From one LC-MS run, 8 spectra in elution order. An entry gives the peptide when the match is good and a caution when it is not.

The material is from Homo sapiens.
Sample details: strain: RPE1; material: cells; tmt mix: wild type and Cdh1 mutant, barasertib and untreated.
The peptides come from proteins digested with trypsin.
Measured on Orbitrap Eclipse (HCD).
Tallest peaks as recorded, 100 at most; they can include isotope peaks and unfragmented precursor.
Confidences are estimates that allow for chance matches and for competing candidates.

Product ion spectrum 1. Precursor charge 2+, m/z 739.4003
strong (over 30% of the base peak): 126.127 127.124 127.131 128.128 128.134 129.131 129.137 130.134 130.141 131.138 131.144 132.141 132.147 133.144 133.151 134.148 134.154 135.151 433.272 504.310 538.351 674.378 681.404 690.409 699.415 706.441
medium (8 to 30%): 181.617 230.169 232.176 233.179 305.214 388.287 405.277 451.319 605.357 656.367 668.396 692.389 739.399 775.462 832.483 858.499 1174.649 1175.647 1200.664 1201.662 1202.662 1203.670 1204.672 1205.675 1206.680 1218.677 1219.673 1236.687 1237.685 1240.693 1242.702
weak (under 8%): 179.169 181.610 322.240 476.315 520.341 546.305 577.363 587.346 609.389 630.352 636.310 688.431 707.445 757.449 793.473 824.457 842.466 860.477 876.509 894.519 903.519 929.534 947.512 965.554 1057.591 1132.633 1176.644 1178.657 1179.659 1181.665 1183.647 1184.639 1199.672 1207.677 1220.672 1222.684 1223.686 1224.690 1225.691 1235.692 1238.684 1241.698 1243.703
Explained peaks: 126.127 is reporter, 127.124 is reporter, 127.131 is reporter, 128.128 is reporter, 128.134 is reporter, 129.131 is reporter, 129.137 is reporter, 130.134 is reporter, 130.141 is reporter, 131.138 is reporter, 131.144 is reporter, 132.141 is reporter, 132.147 is reporter, 133.144 is reporter, 133.151 is reporter, 134.148 is reporter, 134.154 is reporter, 135.151 is reporter, 305.214 is tag ion, 405.277 is a1, 433.272 is b1, 451.319 is y1, 476.315 is a2, 504.310 is b2, 520.341 is y2-H2O, 538.351 is y2, 577.363 is a3, 587.346 is b3-H2O, 605.357 is b3, 609.389 is y3, 674.378 is b4-H3PO4, 688.431 is y4-H2O, 690.409 is prec-H3PO4 2+, 706.441 is y4, 707.445 is y4 isotope, 739.399 is prec 2+, 775.462 is y5-H3PO4, 842.466 is b6-H3PO4, 876.509 is y6-H3PO4
Interpretation: [TMTpro]-QATS[Phospho]PASK[TMTpro] - 98%
Matched intensity: 72%
Precursor neutral mass: 1476.786 Da

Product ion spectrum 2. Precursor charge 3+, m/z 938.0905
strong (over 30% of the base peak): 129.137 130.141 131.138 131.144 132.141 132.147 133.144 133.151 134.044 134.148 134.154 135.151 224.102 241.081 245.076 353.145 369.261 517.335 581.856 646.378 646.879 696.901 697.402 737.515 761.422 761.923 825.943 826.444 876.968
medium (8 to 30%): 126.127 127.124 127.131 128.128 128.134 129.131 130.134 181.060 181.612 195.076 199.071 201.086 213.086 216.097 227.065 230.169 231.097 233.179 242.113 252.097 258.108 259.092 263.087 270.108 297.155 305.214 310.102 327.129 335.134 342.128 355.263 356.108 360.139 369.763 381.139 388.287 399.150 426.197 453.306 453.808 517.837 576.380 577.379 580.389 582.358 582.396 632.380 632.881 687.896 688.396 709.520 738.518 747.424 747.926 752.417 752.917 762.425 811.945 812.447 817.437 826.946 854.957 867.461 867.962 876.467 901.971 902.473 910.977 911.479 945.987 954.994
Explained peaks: 126.127 is reporter, 127.124 is reporter, 127.131 is reporter, 128.128 is reporter, 128.134 is reporter, 129.131 is reporter, 129.137 is reporter, 130.134 is reporter, 130.141 is reporter, 131.138 is reporter, 131.144 is reporter, 132.141 is reporter, 132.147 is reporter, 133.144 is reporter, 133.151 is reporter, 134.148 is reporter, 134.154 is reporter, 135.151 is reporter, 245.076 is y2-H2O, 263.087 is y2, 297.155 is internal PAQ, 305.214 is tag ion, 342.128 is internal EET-H2O, 360.139 is internal EET, 369.261 is b1 2+, 369.763 is b1 2+ isotope, 426.197 is internal PAQE, 453.306 is b3 2+, 453.808 is b3 2+ isotope, 517.335 is b4 2+, 517.837 is b4 2+ isotope, 581.856 is b5 2+, 582.358 is b5 2+ isotope, 646.378 is b6 2+, 646.879 is b6 2+ isotope, 687.896 is b7-H2O 2+, 688.396 is b7-H2O 2+ isotope, 696.901 is b7 2+, 697.402 is b7 2+ isotope, 709.520 is a1, 737.515 is b1, 738.518 is b1 isotope, 752.417 is b8-H2O 2+, 752.917 is b8-H2O 2+ isotope, 761.422 is b8 2+, 761.923 is b8 2+ isotope, 762.425 is b8 2+ 2nd isotope, 817.437 is b9-NH3 2+, 825.943 is b9 2+, 826.444 is b9 2+ isotope, 826.946 is b9 2+ 2nd isotope, 867.461 is b10-H2O 2+, 867.962 is b10-NH3 2+, 876.467 is b10 2+, 876.968 is b10 2+ isotope, 910.977 is b11-H3PO4 2+, 911.479 is b11-H3PO4 2+ isotope
Interpretation: [TMTpro]-K[TMTpro]PAQEETEETS[Phospho]SQESAEED - 50%; or [TMTpro]-K[TMTpro]PAQEETEET[Phospho]SSQESAEED - 35%; or [TMTpro]-K[TMTpro]PAQEETEETSS[Phospho]QESAEED - 10%; or [TMTpro]-K[TMTpro]PAQEETEETSSQES[Phospho]AEED - 5%
The site of the modification is ambiguous.
Precursor neutral mass: 2811.250 Da

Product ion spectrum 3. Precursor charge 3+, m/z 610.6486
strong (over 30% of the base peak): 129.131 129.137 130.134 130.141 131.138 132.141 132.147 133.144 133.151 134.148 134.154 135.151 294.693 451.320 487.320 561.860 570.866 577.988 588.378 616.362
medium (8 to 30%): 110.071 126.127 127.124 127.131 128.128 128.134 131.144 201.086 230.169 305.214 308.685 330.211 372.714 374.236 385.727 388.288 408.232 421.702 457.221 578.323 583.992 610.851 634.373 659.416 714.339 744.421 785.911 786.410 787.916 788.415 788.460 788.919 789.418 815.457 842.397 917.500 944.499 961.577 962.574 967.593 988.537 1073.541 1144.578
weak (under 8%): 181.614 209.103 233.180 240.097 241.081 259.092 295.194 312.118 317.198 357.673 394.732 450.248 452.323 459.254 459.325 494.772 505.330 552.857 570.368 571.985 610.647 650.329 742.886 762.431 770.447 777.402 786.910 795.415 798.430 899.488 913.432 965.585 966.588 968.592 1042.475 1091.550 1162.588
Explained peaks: 110.071 is imm. H, 126.127 is reporter, 127.124 is reporter, 127.131 is reporter, 128.128 is reporter, 128.134 is reporter, 129.131 is reporter, 129.137 is reporter, 130.134 is reporter, 130.141 is reporter, 131.138 is reporter, 131.144 is reporter, 132.141 is reporter, 132.147 is reporter, 133.144 is reporter, 133.151 is reporter, 134.148 is reporter, 134.154 is reporter, 135.151 is reporter, 201.086 is internal AE, 209.103 is internal AH, 241.081 is internal EE-H2O, 259.092 is internal EE, 294.693 is y2 2+, 295.194 is y2 2+ isotope, 305.214 is tag ion, 330.211 is y3 2+, 385.727 is y4-H2O 2+, 394.732 is y4 2+, 450.248 is y5-H2O 2+, 451.320 is y1, 452.323 is y1 isotope, 459.254 is y5 2+, 487.320 is b2-H3PO4, 494.772 is y6 2+, 570.368 is y2-H2O, 577.988 is prec-H3PO4 3+, 578.323 is prec-H3PO4 3+ isotope, 588.378 is y2, 610.647 is prec 3+, 616.362 is b3-H3PO4, 659.416 is y3, 714.339 is b3, 744.421 is b4-H3PO4, 770.447 is y4-H2O, 788.460 is y4, 815.457 is b5-H3PO4, 842.397 is b4, 899.488 is y5-H2O, 913.432 is b5, 917.500 is y5, 944.499 is b6-H3PO4, 988.537 is y6, 1042.475 is b6, 1073.541 is b7-H3PO4, 1144.578 is b8-H3PO4
Interpretation: [TMTpro]-S[Phospho]IEQAEEAHK[TMTpro] - 99%
Matched intensity: 73%
Precursor neutral mass: 1828.924 Da

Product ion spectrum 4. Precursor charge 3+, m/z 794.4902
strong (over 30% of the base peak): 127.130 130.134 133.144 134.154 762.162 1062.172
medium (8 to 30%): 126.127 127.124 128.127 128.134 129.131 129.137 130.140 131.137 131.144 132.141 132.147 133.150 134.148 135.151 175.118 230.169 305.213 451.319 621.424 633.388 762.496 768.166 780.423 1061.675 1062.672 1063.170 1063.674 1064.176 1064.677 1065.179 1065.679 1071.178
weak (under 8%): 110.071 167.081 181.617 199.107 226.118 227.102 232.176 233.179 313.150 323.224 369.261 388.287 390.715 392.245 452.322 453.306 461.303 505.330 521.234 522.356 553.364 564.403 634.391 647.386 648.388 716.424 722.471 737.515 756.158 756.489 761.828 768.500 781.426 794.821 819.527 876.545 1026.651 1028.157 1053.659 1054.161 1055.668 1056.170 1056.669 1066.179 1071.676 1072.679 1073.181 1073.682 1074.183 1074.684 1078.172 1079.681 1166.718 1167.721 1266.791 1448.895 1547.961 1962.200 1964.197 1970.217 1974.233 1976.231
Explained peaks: 126.127 is reporter, 127.124 is reporter, 127.130 is reporter, 128.127 is reporter, 128.134 is reporter, 129.131 is reporter, 129.137 is reporter, 130.134 is reporter, 130.140 is reporter, 131.137 is reporter, 131.144 is reporter, 132.141 is reporter, 132.147 is reporter, 133.144 is reporter, 133.150 is reporter, 134.148 is reporter, 134.154 is reporter, 135.151 is reporter, 175.118 is y1, 305.213 is tag ion, 369.261 is b1 2+, 453.306 is b3-H3PO4 2+, 647.386 is y5, 648.388 is y5 isotope, 737.515 is b1, 761.828 is prec-H3PO4 3+, 1079.681 is y6, 1166.718 is y7, 1167.721 is y7 isotope
Interpretation: [TMTpro]-K[TMTpro]VS[Phospho]IVSK[TMTpro]PVLYR - 90%
Matched intensity: 45%
Precursor neutral mass: 2380.449 Da

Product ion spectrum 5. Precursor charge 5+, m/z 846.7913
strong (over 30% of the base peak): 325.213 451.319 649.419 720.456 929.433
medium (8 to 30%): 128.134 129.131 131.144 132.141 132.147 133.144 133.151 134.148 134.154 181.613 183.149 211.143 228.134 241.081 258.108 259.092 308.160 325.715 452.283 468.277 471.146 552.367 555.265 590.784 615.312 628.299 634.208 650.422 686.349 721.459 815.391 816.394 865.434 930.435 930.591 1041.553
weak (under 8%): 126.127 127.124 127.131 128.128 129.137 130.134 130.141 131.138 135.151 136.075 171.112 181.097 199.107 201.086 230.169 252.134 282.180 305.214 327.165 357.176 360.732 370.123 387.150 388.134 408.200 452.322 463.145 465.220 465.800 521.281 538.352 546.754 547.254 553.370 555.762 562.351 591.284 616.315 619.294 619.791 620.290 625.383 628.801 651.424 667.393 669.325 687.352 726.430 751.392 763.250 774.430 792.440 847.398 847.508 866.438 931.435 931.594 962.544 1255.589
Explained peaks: 126.127 is reporter, 127.124 is reporter, 127.131 is reporter, 128.128 is reporter, 128.134 is reporter, 129.131 is reporter, 129.137 is reporter, 130.134 is reporter, 130.141 is reporter, 131.138 is reporter, 131.144 is reporter, 132.141 is reporter, 132.147 is reporter, 133.144 is reporter, 133.151 is reporter, 134.148 is reporter, 134.154 is reporter, 135.151 is reporter, 136.075 is imm. Y, 171.112 is internal PT-CO, 181.097 is internal PT-H2O, 183.149 is internal PI-CO, 199.107 is internal PT, 201.086 is internal AE, 211.143 is internal PI, 228.134 is internal VQ, 241.081 is internal EE-H2O, 258.108 is internal QE, 259.092 is internal EE, 282.180 is internal PIA, 305.214 is tag ion, 325.213 is y3 2+, 325.715 is y3 2+ isotope, 327.165 is internal PTAG, 357.176 is internal VQE, 360.732 is y4 2+, 370.123 is internal EEE-H2O, 387.150 is internal QEE, 388.134 is internal EEE, 451.319 is y1, 452.322 is y1 isotope, 465.800 is y6 2+, 468.277 is b1, 552.367 is y2, 553.370 is y2 isotope, 615.312 is b2, 616.315 is b2 isotope, 649.419 is y3, 650.422 is y3 isotope, 651.424 is y3 2nd isotope, 686.349 is b3, 687.352 is b3 isotope, 720.456 is y4, 721.459 is y4 isotope, 751.392 is b4-CH4SO, 815.391 is b4, 816.394 is b4 isotope, 865.434 is b5-CH4SO, 866.438 is b5-CH4SO isotope, 929.433 is b5, 930.435 is b5 isotope, 930.591 is y6, 931.435 is b5 2nd isotope, 931.594 is y6 isotope, 1255.589 is b9
Interpretation: [TMTpro]-YM[Oxidation]AENPTAGVVQEEEEDNLEYDS[Phospho]DGNPIAPTK[TMTpro] - 65%; or [TMTpro]-YM[Oxidation]AENPTAGVVQEEEEDNLEY[Phospho]DSDGNPIAPTK[TMTpro] - 25%
The site of the modification is ambiguous.
Precursor neutral mass: 4228.920 Da

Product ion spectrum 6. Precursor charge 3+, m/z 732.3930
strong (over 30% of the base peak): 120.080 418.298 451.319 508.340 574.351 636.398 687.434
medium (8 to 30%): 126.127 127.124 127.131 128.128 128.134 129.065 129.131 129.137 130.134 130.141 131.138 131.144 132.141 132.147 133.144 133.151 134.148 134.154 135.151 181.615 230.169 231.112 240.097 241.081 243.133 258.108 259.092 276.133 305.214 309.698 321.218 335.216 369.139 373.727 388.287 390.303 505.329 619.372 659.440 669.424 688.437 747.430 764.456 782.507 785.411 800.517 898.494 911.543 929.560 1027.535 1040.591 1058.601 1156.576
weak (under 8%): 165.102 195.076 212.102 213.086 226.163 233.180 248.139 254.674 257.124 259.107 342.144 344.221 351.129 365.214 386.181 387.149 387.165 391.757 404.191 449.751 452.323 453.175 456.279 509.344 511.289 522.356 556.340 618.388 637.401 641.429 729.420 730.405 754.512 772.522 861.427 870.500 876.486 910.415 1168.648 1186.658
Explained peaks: 120.080 is imm. F, 126.127 is reporter, 127.124 is reporter, 127.131 is reporter, 128.128 is reporter, 128.134 is reporter, 129.131 is reporter, 129.137 is reporter, 130.134 is reporter, 130.141 is reporter, 131.138 is reporter, 131.144 is reporter, 132.141 is reporter, 132.147 is reporter, 133.144 is reporter, 133.151 is reporter, 134.148 is reporter, 134.154 is reporter, 135.151 is reporter, 226.163 is y1 2+, 240.097 is internal EQ-H2O, 241.081 is internal EE-H2O, 243.133 is internal LE, 248.139 is internal QF-CO, 254.674 is y2 2+, 257.124 is internal QQ, 258.108 is internal EQ, 259.092 is internal EE, 276.133 is internal QF, 305.214 is tag ion, 369.139 is internal EEQ-H2O, 387.149 is internal EEQ, 390.303 is a1, 404.191 is internal QFQ, 418.298 is b1, 451.319 is y1, 452.323 is y1 isotope, 505.329 is b2, 508.340 is y2, 509.344 is y2 isotope, 574.351 is b3-H3PO4, 618.388 is y3-H2O, 619.372 is y3-NH3, 636.398 is y3, 637.401 is y3 isotope, 687.434 is b4-H3PO4, 688.437 is b4-H3PO4 isotope, 747.430 is y4-NH3, 764.456 is y4, 785.411 is b4, 800.517 is b5-H3PO4, 870.500 is a5, 898.494 is b5, 929.560 is b6-H3PO4, 1027.535 is b6, 1058.601 is b7-H3PO4, 1156.576 is b7, 1186.658 is b8-H3PO4
Interpretation: [TMTpro]-ISS[Phospho]LLEEQFQQGK[TMTpro] - 98%
Matched intensity: 76%
Precursor neutral mass: 2194.157 Da

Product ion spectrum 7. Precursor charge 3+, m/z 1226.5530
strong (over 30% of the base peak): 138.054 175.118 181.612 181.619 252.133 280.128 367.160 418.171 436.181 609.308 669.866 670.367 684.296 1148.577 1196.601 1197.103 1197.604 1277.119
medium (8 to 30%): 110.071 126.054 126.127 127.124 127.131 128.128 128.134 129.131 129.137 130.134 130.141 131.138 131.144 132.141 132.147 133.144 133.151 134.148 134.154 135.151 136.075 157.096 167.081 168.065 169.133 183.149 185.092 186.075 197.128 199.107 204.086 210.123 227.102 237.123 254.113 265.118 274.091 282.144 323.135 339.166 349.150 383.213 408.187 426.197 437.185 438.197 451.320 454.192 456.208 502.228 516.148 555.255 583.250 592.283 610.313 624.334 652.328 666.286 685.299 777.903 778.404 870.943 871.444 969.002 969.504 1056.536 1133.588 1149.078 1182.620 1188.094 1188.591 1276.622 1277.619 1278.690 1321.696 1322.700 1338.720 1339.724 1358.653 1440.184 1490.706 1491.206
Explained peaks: 110.071 is imm. H, 126.127 is reporter, 127.124 is reporter, 127.131 is reporter, 128.128 is reporter, 128.134 is reporter, 129.131 is reporter, 129.137 is reporter, 130.134 is reporter, 130.141 is reporter, 131.138 is reporter, 131.144 is reporter, 132.141 is reporter, 132.147 is reporter, 133.144 is reporter, 133.151 is reporter, 134.148 is reporter, 134.154 is reporter, 135.151 is reporter, 136.075 is imm. Y, 175.118 is y1, 280.128 is b3-H3PO4, 282.144 is internal PPS, 367.160 is b4-H3PO4, 383.213 is y3, 454.192 is b5-H3PO4, 456.208 is internal PPSSS, 502.228 is internal VWSE, 592.283 is y5-NH3, 609.308 is y5, 610.313 is y5 isotope, 669.866 is y11 2+, 670.367 is y11 2+ isotope, 777.903 is y13 2+, 778.404 is y13 2+ isotope, 870.943 is y14 2+, 871.444 is y14 2+ isotope, 969.002 is y16 2+, 969.504 is y16 2+ isotope, 1188.094 is y21-NH3 2+, 1188.591 is y21-NH3 2+ isotope, 1196.601 is y21 2+, 1197.103 is y21 2+ isotope, 1197.604 is y21 2+ 2nd isotope, 1276.622 is y22 2+, 1321.696 is y11-NH3, 1322.700 is y11-NH3 isotope, 1338.720 is y11, 1339.724 is y11 isotope
Interpretation: [Acetyl]-AS[Phospho]PSSFTYYC[Carbamidomethyl]PPSSSPVWSEPLYSLRPEHAR - 80%; or [Acetyl]-ASPS[Phospho]SFTYYC[Carbamidomethyl]PPSSSPVWSEPLYSLRPEHAR - 15%
The site of the modification is ambiguous.
Precursor neutral mass: 3676.637 Da

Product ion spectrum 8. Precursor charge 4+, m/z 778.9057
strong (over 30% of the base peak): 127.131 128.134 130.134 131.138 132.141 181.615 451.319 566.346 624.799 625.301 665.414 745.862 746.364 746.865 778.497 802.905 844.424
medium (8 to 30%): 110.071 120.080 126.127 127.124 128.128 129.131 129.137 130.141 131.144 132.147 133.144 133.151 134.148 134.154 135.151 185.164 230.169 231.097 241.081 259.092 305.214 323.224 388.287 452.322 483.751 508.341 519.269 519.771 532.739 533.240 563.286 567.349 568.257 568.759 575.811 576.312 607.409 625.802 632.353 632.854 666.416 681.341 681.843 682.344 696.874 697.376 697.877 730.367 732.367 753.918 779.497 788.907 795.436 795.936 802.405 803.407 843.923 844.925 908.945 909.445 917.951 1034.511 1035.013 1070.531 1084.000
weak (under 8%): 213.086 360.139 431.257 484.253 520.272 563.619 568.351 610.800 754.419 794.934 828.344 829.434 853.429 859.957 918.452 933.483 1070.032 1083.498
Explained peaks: 110.071 is imm. H, 126.127 is reporter, 127.124 is reporter, 127.131 is reporter, 128.128 is reporter, 128.134 is reporter, 129.131 is reporter, 129.137 is reporter, 130.134 is reporter, 130.141 is reporter, 131.138 is reporter, 131.144 is reporter, 132.141 is reporter, 132.147 is reporter, 133.144 is reporter, 133.151 is reporter, 134.148 is reporter, 134.154 is reporter, 135.151 is reporter, 213.086 is internal PD, 231.097 is internal TE, 241.081 is internal EE-H2O, 259.092 is internal EE, 305.214 is tag ion, 360.139 is internal TEE, 431.257 is b2-H2O, 451.319 is y1, 452.322 is y1 isotope, 483.751 is b7-H3PO4 2+, 484.253 is b7-H3PO4 2+ isotope, 519.269 is b8-H3PO4 2+, 519.771 is b8-H3PO4 2+ isotope, 520.272 is b8-H3PO4 2+ 2nd isotope, 532.739 is b7 2+, 533.240 is b7 2+ isotope, 566.346 is y2, 567.349 is y2 isotope, 568.257 is b8 2+, 568.351 is y2 2nd isotope, 568.759 is b8 2+ isotope, 575.811 is b9-H3PO4 2+, 576.312 is b9-H3PO4 2+ isotope, 624.799 is b9 2+, 625.301 is b9 2+ isotope, 625.802 is b9 2+ 2nd isotope, 632.353 is b10-H3PO4 2+, 632.854 is b10-H3PO4 2+ isotope, 665.414 is y3, 666.416 is y3 isotope, 681.341 is b10 2+, 681.843 is b10 2+ isotope, 682.344 is b10 2+ 2nd isotope, 696.874 is b11-H3PO4 2+, 697.376 is b11-H3PO4 2+ isotope, 697.877 is b11-H3PO4 2+ 2nd isotope, 730.367 is b5-H3PO4, 745.862 is b11 2+, 746.364 is b11 2+ isotope, 746.865 is b11 2+ 2nd isotope, 802.405 is b12 2+, 802.905 is b12 2+ isotope, 803.407 is b12 2+ 2nd isotope, 828.344 is b5, 829.434 is b6-H3PO4, 843.923 is b13-H2O 2+, 844.424 is b13-H2O 2+ isotope, 844.925 is b13-H2O 2+ 2nd isotope
Interpretation: [TMTpro]-GSS[Phospho]PDVHALLEITEESDAVLVDK[TMTpro] - 65%; or [TMTpro]-GS[Phospho]SPDVHALLEITEESDAVLVDK[TMTpro] - 30%
The site of the modification is ambiguous.
Precursor neutral mass: 3111.594 Da